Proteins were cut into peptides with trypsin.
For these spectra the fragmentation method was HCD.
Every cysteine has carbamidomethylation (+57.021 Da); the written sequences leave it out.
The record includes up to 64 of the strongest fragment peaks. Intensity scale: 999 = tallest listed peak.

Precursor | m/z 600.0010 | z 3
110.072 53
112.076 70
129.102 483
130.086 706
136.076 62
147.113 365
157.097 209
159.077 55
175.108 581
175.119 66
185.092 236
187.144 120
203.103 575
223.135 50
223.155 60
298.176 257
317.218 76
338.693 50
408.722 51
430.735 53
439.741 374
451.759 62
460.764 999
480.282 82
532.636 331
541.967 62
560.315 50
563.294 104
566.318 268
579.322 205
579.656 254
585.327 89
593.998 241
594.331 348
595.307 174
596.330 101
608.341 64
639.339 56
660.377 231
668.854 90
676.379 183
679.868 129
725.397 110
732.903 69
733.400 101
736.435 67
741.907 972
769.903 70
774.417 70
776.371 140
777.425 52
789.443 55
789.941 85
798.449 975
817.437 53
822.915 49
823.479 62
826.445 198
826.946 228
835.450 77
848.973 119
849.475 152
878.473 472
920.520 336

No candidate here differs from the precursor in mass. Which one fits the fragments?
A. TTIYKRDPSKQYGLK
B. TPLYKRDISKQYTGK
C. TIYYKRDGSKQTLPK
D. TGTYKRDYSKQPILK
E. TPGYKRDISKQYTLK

Answer: A

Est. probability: 99%
Peak labels:
ion	m/z
y1	147.113
y3	317.218
y4	480.282
y5	608.341
y6	736.435
y8	920.520
y8++	460.764
y10++	596.330
y11++	660.377
y12++	741.907
y13++	798.449
y13+++	532.636
y14++	848.973
y14+++	566.318
b2	203.103
b7	878.473
b7++	439.741
b13++	769.903
b14++	826.445
y1-H2O	129.102
y1-NH3	130.086
y8-H2O++	451.759
y12-H2O++	732.903
y12-NH3++	733.400
y13-H2O++	789.443
y13-NH3++	789.941
b2-H2O	185.092
b3-H2O	298.176
b7-H2O++	430.735
b14-H2O++	817.437
a2	175.108
prec-H2O+++	593.998
prec-NH3+++	594.331
internal YKRD	563.294
Y immonium	136.076
b14++ iso1	826.946
y14++ iso1	849.475